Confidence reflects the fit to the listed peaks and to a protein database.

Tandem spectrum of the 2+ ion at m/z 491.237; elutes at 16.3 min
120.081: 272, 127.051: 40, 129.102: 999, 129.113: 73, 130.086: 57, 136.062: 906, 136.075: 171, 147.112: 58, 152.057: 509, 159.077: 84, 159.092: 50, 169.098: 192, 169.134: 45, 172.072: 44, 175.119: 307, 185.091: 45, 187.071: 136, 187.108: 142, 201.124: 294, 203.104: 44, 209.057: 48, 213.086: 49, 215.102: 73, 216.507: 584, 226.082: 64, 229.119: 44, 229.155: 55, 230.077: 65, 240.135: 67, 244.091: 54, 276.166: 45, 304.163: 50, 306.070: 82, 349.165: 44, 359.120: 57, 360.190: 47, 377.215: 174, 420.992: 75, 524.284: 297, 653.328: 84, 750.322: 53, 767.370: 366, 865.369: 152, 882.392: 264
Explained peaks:
  120.08 immonium F
  129.11 immonium R
  175.12 y_1
  187.11 a_2
  215.10 b_2
  276.17 y_2
  359.12 DNE internal
  360.19 y_3-17
  377.22 y_3
  524.28 y_4
  653.33 y_5
  767.37 y_6
  865.37 y_7-17
  882.39 y_7
Peptide candidates:
* VDNEFTTR (near certain, 99%)
Mods: none; Elemental formula: C41H64N12O16; Theoretical neutral mass: 980.4563 Da; Bonds covered: 7 of 7; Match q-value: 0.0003; From protein: 40S ribosomal protein S4 (AA0117_g1946, A0A177E256); Residues: 214-221; Neutral mass: 980.459 Da; Specificity: one end was not made by the enzyme; Order taken from the database: none

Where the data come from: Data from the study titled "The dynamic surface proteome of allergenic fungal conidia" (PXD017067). Experimental condition: organism: Alternaria alternata; material: resting conidia. Digestion protease: trypsin. What were the spectra measured on? Q Exactive.